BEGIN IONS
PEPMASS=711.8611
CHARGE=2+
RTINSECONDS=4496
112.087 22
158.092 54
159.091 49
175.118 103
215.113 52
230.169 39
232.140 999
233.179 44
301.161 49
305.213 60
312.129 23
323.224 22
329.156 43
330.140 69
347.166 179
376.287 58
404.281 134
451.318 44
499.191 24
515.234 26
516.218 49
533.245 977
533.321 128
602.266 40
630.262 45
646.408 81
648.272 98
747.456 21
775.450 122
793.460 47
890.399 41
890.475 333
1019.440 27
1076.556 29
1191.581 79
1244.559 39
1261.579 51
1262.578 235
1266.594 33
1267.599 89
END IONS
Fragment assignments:
ion	m/z
y1	175.12
y2	232.14
y3	347.17
y4	533.25
y5	648.27
y7	890.40
y8	1019.44
b1	404.28
b2	533.32
b3	646.41
b4	775.45
b5	890.48
b6	1076.56
b7	1191.58
y1-NH3	158.09
y2-NH3	215.11
y3-H2O	329.16
y3-NH3	330.14
y4-H2O	515.23
y4-NH3	516.22
y5-H2O	630.26
a1	376.29
a4	747.46
imm R-NH3	112.09
imm W	159.09
cleaved tag	305.21
Ranked matches:
#1 [TMTpro]-VELEDWN[Deamidated]GR	0.99
Modifications: a TMTpro tag on the N-terminus and deamidation on N7
Elemental formula: C56[13C]7H96N14[15N]2O21
Explained intensity: 83%
Bond coverage: 8 of 8
Protein match: Fibrinogen gamma chain (FGG, P02679)
Residues: 274-282
Organism: Homo sapiens

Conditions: The sample was sourced from Homo sapiens. The digesting enzyme was trypsin. Spectra from Orbitrap Exploris 480, fragmentation method HCD.